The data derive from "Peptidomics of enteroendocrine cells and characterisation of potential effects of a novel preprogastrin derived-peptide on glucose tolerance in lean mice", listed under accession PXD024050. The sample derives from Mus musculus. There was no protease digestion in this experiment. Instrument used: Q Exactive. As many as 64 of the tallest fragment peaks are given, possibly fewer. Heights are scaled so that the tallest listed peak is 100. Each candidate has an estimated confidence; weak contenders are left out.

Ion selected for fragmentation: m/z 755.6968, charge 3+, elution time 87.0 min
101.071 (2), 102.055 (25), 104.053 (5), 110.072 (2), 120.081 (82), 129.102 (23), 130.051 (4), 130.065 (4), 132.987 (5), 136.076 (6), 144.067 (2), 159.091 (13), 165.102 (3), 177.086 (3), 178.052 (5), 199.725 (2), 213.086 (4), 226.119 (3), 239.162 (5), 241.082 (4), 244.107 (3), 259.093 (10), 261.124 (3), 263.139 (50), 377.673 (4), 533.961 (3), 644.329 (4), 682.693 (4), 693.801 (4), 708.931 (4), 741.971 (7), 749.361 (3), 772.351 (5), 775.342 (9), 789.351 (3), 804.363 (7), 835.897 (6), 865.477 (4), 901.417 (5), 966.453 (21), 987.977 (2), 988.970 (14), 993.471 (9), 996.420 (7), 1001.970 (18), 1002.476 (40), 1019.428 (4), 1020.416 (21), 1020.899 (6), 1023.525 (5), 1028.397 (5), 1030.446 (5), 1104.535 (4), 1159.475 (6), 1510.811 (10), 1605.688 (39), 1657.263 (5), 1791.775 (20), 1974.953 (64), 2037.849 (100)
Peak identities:
y2+	263.139
b7+	772.351
b8+	901.417
b9+	1030.446
b10+	1159.475
b14++	835.897
b16++	966.453
b17++	1001.970
b7-H2O++	377.673
b17-NH3++	993.471
Q immonium	101.071
E immonium	102.055
F immonium	120.081
b17++ M+1	1002.476
What it could be: {"RGQAEETEEELEIRFNAPF": "fairly high, 90%"}
PTMs: none
Elemental formula: C98H149N27O35
Theoretical neutral mass: 2264.0709 Da
Explained intensity: 37%
Backbone bonds with an ion: 7 of 18
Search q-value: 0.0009
Source protein: Appetite-regulating hormone (Ghrl, Q9EQX0)
Location: 62-80
Taxon: Mus musculus
Order not fixed by the main ion series: R1-T7, L11-R14, F15-N16, P18-F19